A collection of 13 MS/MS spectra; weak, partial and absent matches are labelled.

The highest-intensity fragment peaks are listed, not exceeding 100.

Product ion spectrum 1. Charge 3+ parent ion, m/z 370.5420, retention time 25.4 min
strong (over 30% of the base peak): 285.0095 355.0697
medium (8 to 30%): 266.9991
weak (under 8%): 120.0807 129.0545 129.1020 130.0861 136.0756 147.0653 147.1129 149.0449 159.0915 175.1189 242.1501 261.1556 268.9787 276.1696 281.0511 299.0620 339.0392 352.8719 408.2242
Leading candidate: KFQANIFNK
How sure: fairly high, 90%
Also possible: none
Precursor mass error: +1.1 ppm | Bonds covered: 4 of 8 | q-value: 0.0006 | Protein match: Myosin phosphatase Rho-interacting protein (MPRIP, Q6WCQ1) | Order not shown by the fragments: K1-F2, Q3-I6
Fragment ions: 120.0807 (immonium F), 129.1020 (y1-H2O), 130.0861 (y1-NH3), 147.1129 (y1), 261.1556 (y2), 276.1696 (b2), 408.2242 (y3)

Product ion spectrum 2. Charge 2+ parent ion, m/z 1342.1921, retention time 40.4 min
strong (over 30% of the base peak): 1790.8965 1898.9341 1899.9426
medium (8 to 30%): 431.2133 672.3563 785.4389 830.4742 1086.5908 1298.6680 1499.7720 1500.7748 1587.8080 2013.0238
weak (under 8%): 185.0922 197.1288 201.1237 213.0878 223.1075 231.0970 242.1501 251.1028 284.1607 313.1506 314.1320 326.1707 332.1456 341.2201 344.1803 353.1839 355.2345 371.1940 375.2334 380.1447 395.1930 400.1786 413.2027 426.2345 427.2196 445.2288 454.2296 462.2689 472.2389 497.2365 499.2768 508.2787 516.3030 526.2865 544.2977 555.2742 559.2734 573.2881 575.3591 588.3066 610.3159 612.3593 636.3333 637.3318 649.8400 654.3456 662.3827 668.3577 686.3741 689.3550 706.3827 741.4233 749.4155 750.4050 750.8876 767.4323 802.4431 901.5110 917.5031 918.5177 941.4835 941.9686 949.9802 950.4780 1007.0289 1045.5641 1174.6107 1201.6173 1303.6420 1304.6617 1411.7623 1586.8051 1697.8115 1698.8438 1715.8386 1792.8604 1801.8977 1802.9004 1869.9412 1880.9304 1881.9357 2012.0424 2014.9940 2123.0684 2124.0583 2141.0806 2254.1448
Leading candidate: VTTEIQLPSQSPVEEQSPASLSSLR
How sure: high, 99%
Also possible: none
Precursor mass error: -0.6 ppm | Bonds covered: 17 of 24 | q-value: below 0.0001 | Protein match: LIM domain only protein 7 (LMO7, Q8WWI1) | Order not shown by the fragments: V1-T2, T3-E4, S9-Q10, P12-V13, P18-A19, S23-R25
Fragment ions: 201.1237 (b2), 284.1607 (b3-H2O), 313.1506 (PSQ internal), 314.1320 (TTE-H2O internal), 326.1707 (PVE internal), 332.1456 (TTE internal), 344.1803 (TEI internal), 353.1839 (EIQ-H2O internal), 355.2345 (IQL internal), 371.1940 (EIQ internal), 375.2334 (y3), 413.2027 (b4-H2O), 426.2345 (QLPS internal), 431.2133 (b4), 445.2288 (TTEI internal), 462.2689 (y4), 472.2389 (TEIQ internal), 497.2365 (PSQSP internal), 516.3030 (a5), 526.2865 (b5-H2O), 544.2977 (b5), 575.3591 (y5), 654.3456 (b6-H2O), 662.3827 (y6), 672.3563 (b6), 767.4323 (b7-H2O), 785.4389 (b7), 830.4742 (y8), 917.5031 (y9), 949.9802 (y18++), 1045.5641 (y10), 1174.6107 (y11), 1303.6420 (y12), 1499.7720 (y14), 1500.7748 (y14 iso1), 1586.8051 (y15), 1697.8115 (y16-NH3), 1801.8977 (y17), 1880.9304 (y18-H2O), 1881.9357 (y18-NH3), 1898.9341 (y18), 2012.0424 (y19), 2123.0684 (y20-NH3), 2124.0583 (y20-NH3 iso1)

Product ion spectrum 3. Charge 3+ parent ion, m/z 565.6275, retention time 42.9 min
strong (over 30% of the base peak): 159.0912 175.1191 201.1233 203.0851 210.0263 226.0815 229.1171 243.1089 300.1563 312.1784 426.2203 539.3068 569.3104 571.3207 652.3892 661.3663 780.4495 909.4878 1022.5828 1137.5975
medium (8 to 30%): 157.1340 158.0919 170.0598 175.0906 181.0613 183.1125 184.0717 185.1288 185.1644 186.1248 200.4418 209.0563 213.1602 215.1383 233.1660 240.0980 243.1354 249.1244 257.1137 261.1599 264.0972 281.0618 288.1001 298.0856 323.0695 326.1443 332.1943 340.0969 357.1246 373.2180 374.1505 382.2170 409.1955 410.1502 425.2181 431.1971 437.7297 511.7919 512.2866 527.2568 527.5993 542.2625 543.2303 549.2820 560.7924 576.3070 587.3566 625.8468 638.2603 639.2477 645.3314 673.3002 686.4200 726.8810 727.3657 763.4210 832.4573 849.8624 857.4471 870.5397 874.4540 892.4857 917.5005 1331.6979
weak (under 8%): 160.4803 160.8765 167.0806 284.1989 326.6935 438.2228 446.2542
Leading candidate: NQMALDLEQLLNHR
How sure: high, 99%
Also possible: none
Precursor mass error: +2.2 ppm | Bonds covered: 12 of 13 | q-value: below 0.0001 | Protein match: Progesterone-induced-blocking factor 1 (PIBF1, Q8WXW3) | Order not shown by the fragments: N1-Q2
Fragment ions: 157.1340 (AL-CO internal), 158.0919 (y1-NH3), 175.0906 (MA-CO internal), 175.1191 (y1), 185.1288 (AL internal), 201.1233 (LD-CO internal), 203.0851 (MA internal), 215.1383 (LE-CO internal), 226.0815 (b2-NH3), 229.1171 (LD internal), 243.1089 (b2), 243.1354 (LE internal), 300.1563 (ALD internal), 312.1784 (y2), 326.6935 (y5++), 357.1246 (b3-NH3), 374.1505 (b3), 382.2170 (y6-NH3++), 409.1955 (y3-NH3), 426.2203 (y3), 431.1971 (MALD internal), 511.7919 (y8++), 539.3068 (y4), 560.7924 (y9-NH3++), 569.3104 (y9++), 625.8468 (y10++), 652.3892 (y5), 661.3663 (y11++), 673.3002 (b6), 726.8810 (y12++), 763.4210 (y6-NH3), 780.4495 (y6), 909.4878 (y7), 1022.5828 (y8), 1137.5975 (y9)

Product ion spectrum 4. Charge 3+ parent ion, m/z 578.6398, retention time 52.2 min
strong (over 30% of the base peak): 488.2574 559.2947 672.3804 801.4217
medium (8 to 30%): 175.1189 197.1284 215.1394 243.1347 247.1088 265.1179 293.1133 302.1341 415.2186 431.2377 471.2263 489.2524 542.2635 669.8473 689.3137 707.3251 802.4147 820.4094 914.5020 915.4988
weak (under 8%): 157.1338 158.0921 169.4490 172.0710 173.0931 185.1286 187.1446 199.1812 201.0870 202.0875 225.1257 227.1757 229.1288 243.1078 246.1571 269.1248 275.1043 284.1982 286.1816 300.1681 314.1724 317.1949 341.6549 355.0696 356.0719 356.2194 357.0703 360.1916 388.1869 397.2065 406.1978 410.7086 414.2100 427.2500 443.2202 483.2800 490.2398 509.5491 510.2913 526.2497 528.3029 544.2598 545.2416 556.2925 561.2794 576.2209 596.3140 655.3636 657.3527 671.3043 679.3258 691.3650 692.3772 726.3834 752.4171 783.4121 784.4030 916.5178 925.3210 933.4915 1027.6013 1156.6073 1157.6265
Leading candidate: EIATQKSRLSESQEK
How sure: fairly high, 90%
Also possible: none
Precursor mass error: +1.2 ppm | Bonds covered: 6 of 14 | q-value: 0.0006 | Protein match: Utrophin (UTRN, P46939) | Order not shown by the fragments: E1-I2, K6-R8, S10-K15
Fragment ions: 215.1394 (a2), 225.1257 (b2-H2O), 243.1347 (b2), 286.1816 (a3), 302.1341 (y5-NH3++), 314.1724 (b3), 397.2065 (b4-H2O), 410.7086 (y7++), 415.2186 (b4), 526.2497 (b5-NH3), 596.3140 (y10++), 689.3137 (y6-H2O), 707.3251 (y6), 820.4094 (y7), 914.5020 (b8), 915.4988 (b8 iso1), 1027.6013 (b9)

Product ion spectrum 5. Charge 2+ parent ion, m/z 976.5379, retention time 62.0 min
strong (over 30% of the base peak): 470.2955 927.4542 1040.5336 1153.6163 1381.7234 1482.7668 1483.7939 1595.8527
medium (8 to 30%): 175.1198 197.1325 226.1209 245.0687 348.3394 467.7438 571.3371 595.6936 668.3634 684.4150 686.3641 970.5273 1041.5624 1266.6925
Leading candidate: DLKITDIIIFFQAVC[Carbamidomethyl]R
How sure: high, 99%
Also possible: none
Precursor mass error: +0.6 ppm | Bonds covered: 8 of 15 | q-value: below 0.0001 | Protein match: Myosin-10 (MYH10, P35580) | Order not shown by the fragments: D1-K3, F10-C15
Fragment ions: 175.1198 (y1), 470.2955 (b4), 571.3371 (b5), 668.3634 (b6-H2O), 686.3641 (b6), 927.4542 (y7), 1040.5336 (y8), 1153.6163 (y9), 1266.6925 (y10), 1381.7234 (y11), 1482.7668 (y12), 1595.8527 (y13)

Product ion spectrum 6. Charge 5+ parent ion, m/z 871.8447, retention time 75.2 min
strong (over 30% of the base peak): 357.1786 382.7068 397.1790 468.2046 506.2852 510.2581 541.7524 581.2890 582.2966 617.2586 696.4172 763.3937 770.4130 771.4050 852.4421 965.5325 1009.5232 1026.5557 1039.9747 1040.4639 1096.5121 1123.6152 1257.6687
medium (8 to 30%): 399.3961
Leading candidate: HAGLMALSAIGEGC[Carbamidomethyl]HQQMEGILNEIVNFVLLFLQDPHPR
How sure: low, 60%
Also possible: none of these - low, 40%
Fragment ions: 357.1786 (LNE internal), 506.2852 (y4), 510.2581 (b5), 581.2890 (b6), 763.3937 (b8-H2O), 852.4421 (b9), 965.5325 (b10), 1009.5232 (y8), 1039.9747 (b20++), 1096.5121 (b21++)

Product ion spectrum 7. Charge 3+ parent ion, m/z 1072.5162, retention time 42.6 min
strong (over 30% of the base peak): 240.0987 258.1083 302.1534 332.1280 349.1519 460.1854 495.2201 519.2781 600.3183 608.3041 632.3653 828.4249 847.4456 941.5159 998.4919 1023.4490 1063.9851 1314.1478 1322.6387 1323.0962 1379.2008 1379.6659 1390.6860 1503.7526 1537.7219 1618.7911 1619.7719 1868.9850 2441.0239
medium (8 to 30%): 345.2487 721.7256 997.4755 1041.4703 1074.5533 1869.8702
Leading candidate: AMEQINSC[Carbamidomethyl]TALQHLDLSDNNISQIGDLSK
How sure: fairly high, 90%
Also possible: none
Precursor mass error: +1.0 ppm | Bonds covered: 8 of 28 | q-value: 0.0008 | Protein match: Centrosomal protein of 97 kDa (CEP97, Q8IW35) | Order not shown by the fragments: A1-E3, I5-L14, S17-I21, S22-Q23, G25-K29
Fragment ions: 332.1280 (b3), 460.1854 (b4), 519.2781 (y5), 632.3653 (y6), 847.4456 (y8), 1390.6860 (y13), 1503.7526 (y14), 1618.7911 (y15)

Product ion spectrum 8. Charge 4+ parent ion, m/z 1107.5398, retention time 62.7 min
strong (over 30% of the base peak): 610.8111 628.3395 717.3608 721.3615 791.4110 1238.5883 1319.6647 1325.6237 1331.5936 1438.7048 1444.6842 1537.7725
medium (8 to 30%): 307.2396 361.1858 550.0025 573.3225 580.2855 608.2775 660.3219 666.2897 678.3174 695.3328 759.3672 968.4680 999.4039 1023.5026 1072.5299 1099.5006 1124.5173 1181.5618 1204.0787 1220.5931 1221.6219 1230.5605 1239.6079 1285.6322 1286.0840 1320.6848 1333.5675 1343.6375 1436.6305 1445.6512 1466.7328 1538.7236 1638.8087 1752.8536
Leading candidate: AAEQAHLWAELVFLYDKYEEYDNAIITMMNHPTDAWK
How sure: fairly high, 90%
Also possible: none
Precursor mass error: +13.2 ppm | Bonds covered: 13 of 36 | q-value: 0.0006 | Protein match: Clathrin heavy chain 1 (CLTC, Q00610) | Order not shown by the fragments: A1-H6, W8-L11, L14-E20, D22-I25, N30-H31, P32-K37
Fragment ions: 361.1858 (b7++), 580.2855 (a6), 608.2775 (b6), 610.8111 (b11++), 666.2897 (y11++), 717.3608 (y6), 721.3615 (b7), 968.4680 (y8), 1099.5006 (y9), 1204.0787 (b20++), 1220.5931 (b11), 1230.5605 (y10), 1285.6322 (b21++), 1319.6647 (b12), 1331.5936 (y11), 1444.6842 (y12), 1466.7328 (b13)

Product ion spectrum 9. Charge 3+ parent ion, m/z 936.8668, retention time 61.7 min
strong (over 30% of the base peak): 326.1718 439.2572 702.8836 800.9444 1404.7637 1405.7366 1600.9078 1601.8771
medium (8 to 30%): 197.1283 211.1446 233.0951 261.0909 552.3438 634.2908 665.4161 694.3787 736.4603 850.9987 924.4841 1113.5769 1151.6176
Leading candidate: EMIPLDLLLAVPVPGVNIEEHLQLR
How sure: low, 60%
Also possible: none of these - low, 40%
Fragment ions: 197.1283 (VP internal), 211.1446 (IP internal), 233.0951 (a2), 261.0909 (b2), 326.1718 (PLD internal), 439.2572 (IPLD internal), 552.3438 (PLDLL internal), 702.8836 (y12++), 800.9444 (y14++), 924.4841 (y7), 1151.6176 (y9), 1404.7637 (y12)

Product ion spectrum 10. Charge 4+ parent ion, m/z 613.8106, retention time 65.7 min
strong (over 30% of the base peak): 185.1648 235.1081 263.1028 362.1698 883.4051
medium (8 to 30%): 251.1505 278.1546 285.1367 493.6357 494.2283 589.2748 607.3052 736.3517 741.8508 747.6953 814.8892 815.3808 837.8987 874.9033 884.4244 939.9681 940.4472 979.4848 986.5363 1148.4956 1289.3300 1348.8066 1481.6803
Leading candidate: LVDFVIHFMEEIDKEISEMK
How sure: fairly high, 90%
Also possible: none
Precursor mass error: +2.7 ppm | Bonds covered: 9 of 19 | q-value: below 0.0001 | Protein match: Actin-related protein 2/3 complex subunit 4 (ARPC4, P59998) | Order not shown by the fragments: L1-V5, M9-I12, D13-K14, S17-E18, M19-K20
Fragment ions: 185.1648 (a2), 235.1081 (DF-CO internal), 251.1505 (IH internal), 263.1028 (DF internal), 278.1546 (y2), 285.1367 (HF internal), 362.1698 (VDF internal), 494.2283 (y4), 589.2748 (y14+++), 607.3052 (y5), 736.3517 (y6), 814.8892 (y13++), 874.9033 (y14-NH3++), 883.4051 (y14++), 939.9681 (y15++), 979.4848 (y8), 1481.6803 (y12)

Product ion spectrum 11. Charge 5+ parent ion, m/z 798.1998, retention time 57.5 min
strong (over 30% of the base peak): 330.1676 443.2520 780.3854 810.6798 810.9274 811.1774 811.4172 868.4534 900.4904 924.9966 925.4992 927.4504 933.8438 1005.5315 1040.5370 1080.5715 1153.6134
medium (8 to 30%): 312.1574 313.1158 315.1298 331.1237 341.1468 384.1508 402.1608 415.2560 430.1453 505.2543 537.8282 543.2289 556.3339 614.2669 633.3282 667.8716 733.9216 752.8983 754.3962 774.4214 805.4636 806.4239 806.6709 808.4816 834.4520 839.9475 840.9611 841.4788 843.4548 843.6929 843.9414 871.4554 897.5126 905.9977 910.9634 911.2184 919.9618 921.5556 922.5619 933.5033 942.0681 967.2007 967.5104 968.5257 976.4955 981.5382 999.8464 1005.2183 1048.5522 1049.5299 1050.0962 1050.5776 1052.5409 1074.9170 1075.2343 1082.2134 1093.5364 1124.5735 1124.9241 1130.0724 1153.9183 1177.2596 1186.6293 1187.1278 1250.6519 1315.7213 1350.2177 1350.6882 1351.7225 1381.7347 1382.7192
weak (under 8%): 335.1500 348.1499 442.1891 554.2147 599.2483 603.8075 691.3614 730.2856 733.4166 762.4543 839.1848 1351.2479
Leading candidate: NTDQASMPENTVAQKLC[Carbamidomethyl]HLLGMNVMEFTRAILTPR
How sure: fairly high, 90%
Also possible: none
Precursor mass error: -0.2 ppm | Bonds covered: 16 of 34 | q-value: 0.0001 | Protein match: Myosin-10 (MYH10, P35580) | Order not shown by the fragments: N1-D3, Q4-M7, P8-E9, A13-Q14, C17-H18, N23-V24, M25-E26, F27-R35
Fragment ions: 313.1158 (b3-H2O), 315.1298 (DQA internal), 331.1237 (b3), 341.1468 (PEN internal), 402.1608 (DQAS internal), 537.8282 (y9++), 599.2483 (b6-H2O), 667.8716 (y11++), 730.2856 (b7-H2O), 774.4214 (y13++), 839.9475 (y14++), 868.4534 (y15++), 900.4904 (y23+++), 924.9966 (y16++), 925.4992 (y16++ iso1), 933.5033 (y24+++), 933.8438 (y24+++ iso1), 967.2007 (y25+++), 981.5382 (y17++), 1005.2183 (y26+++), 1080.5715 (y28+++), 1130.0724 (y19++), 1186.6293 (y20++), 1187.1278 (y20++ iso1), 1250.6519 (y21++), 1350.2177 (y23++)

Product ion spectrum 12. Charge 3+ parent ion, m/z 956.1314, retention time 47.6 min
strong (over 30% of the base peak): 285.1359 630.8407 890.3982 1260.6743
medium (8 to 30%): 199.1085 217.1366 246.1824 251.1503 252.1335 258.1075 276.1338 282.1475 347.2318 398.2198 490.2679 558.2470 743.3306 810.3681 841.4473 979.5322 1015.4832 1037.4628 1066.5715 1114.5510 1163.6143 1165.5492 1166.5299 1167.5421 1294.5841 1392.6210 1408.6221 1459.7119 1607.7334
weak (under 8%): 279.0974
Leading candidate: FHLC[Carbamidomethyl]ANFFQENPTPPSPFGSMITVK
How sure: high, 99%
Also possible: none
Precursor mass error: +3.7 ppm | Bonds covered: 14 of 24 | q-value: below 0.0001 | Protein match: Unconventional myosin-Vc (MYO5C, Q9NQX4) | Order not shown by the fragments: F1-H2, A5-N6, Q9-E10, P12-T13, P17-I22, V24-K25
Fragment ions: 199.1085 (PT internal), 246.1824 (y2), 251.1503 (HL internal), 258.1075 (QE internal), 276.1338 (FQ internal), 282.1475 (PPS internal), 285.1359 (b2), 347.2318 (y3), 398.2198 (b3), 490.2679 (y9++), 558.2470 (b4), 630.8407 (y12++), 743.3306 (b6), 890.3982 (b7), 979.5322 (y9), 1037.4628 (b8), 1066.5715 (y10), 1163.6143 (y11), 1260.6743 (y12), 1294.5841 (b10), 1408.6221 (b11)

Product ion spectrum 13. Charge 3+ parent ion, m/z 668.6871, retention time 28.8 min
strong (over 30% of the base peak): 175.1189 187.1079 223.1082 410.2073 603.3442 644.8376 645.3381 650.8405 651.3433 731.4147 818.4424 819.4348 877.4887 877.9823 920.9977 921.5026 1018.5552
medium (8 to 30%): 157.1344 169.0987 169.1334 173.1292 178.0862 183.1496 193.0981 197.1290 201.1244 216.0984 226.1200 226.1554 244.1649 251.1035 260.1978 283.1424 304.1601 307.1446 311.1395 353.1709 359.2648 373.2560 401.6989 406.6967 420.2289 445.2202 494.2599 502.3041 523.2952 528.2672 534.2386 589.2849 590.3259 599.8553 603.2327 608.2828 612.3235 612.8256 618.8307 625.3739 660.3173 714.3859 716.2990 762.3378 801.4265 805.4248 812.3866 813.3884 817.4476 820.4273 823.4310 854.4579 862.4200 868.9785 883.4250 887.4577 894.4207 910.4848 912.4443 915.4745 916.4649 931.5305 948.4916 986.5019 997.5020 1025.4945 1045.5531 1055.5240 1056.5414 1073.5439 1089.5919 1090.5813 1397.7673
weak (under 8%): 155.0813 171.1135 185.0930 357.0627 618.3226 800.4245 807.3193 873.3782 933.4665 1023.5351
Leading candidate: YSSNRPPIASLSQTEVVR
How sure: high, 99%
Also possible: none
Precursor mass error: -2.1 ppm | Bonds covered: 14 of 17 | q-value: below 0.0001 | Protein match: Kinesin-like protein KIF14 (KIF14, Q15058) | Order not shown by the fragments: S3-R5
Fragment ions: 175.1189 (y1), 223.1082 (a2), 251.1035 (b2), 353.1709 (b6++), 373.2560 (y3), 401.6989 (b7++), 445.2202 (SSNR internal), 502.3041 (y4), 528.2672 (b10-H2O++), 603.3442 (y5), 608.2828 (b5), 714.3859 (y6-NH3), 731.4147 (y6), 800.4245 (y7-H2O), 801.4265 (y7-NH3), 818.4424 (y7), 868.9785 (y16-NH3++), 877.4887 (y16++), 915.4745 (b8), 920.9977 (y17++), 921.5026 (y17++ iso1), 931.5305 (y8), 986.5019 (b9), 1018.5552 (y9), 1045.5531 (a10), 1055.5240 (b10-H2O), 1073.5439 (b10), 1089.5919 (y10)

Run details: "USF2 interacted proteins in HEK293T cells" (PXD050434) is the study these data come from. The sample under study is from Homo sapiens. GFP-USF2 overexpressed in HEK293T; GFP-Trap magnetic bead pull-down; eluates purified and analysed by LC-MS/MS on an Orbitrap Exploris 240. Recorded for this sample: strain: HEK293T; material: cells; genotype: overexpression of GFP-USF2; treatment: GFP-Trap pull-down (bait GFP-USF2); extract: GFP-Trap eluate. Cleaved with trypsin. Instrument: Orbitrap Exploris 240 (fragmentation by HCD).